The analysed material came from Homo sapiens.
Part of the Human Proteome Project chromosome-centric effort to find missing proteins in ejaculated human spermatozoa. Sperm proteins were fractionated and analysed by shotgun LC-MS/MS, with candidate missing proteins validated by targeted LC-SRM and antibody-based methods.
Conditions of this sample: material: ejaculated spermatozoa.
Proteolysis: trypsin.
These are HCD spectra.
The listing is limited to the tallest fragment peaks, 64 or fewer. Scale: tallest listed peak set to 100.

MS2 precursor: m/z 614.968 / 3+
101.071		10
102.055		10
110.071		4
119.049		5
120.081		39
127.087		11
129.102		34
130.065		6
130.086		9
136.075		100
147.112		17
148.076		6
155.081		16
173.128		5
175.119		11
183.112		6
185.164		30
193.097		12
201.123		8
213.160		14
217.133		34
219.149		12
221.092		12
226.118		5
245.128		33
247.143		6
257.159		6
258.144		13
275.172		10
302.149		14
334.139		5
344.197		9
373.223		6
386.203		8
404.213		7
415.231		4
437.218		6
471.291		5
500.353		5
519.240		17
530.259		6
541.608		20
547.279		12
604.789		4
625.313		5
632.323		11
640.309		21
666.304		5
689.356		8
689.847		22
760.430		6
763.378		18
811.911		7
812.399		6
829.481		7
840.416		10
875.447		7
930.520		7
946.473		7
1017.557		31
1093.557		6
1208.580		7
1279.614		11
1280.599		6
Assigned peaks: 101.071 imm Q, 102.055 imm E, 120.081 imm F, 127.087 GP-CO internal, 129.102 y1-H2O, 130.086 y1-NH3, 136.075 imm Y, 147.112 y1, 155.081 GP internal, 193.097 a2, 217.133 PF-CO internal, 219.149 FV-CO internal, 221.092 b2, 245.128 PF internal, 247.143 FV internal, 257.159 y2-H2O, 258.144 y2-NH3, 275.172 y2, 302.149 GPF internal, 334.139 ADF internal, 344.197 PFV internal, 386.203 y3-H2O, 404.213 y3, 415.231 PFVA internal, 519.240 y4, 530.259 PFVAD internal, 541.608 y14+++, 547.279 y9++, 604.789 y10++, 632.323 y5, 640.309 y11++, 689.847 y12++, 763.378 y13++, 811.911 y14++, 840.416 y15++, 875.447 y7, 946.473 y8, 1093.557 y9, 1208.580 y10, 1279.614 y11
Proposed sequence: YGPFVADFADKLN(+0.98)EQK - 0.99
Molecular formula: C85H123N19O27 | Share of listed intensity explained: 75% | Bond coverage: 14 of 15 | From protein: ATP synthase peripheral stalk subunit b, mitochondrial (ATP5PB, P24539) | Protein's organism: Homo sapiens | Observed mass: 1841.882 Da | Order taken from the database: D10-K11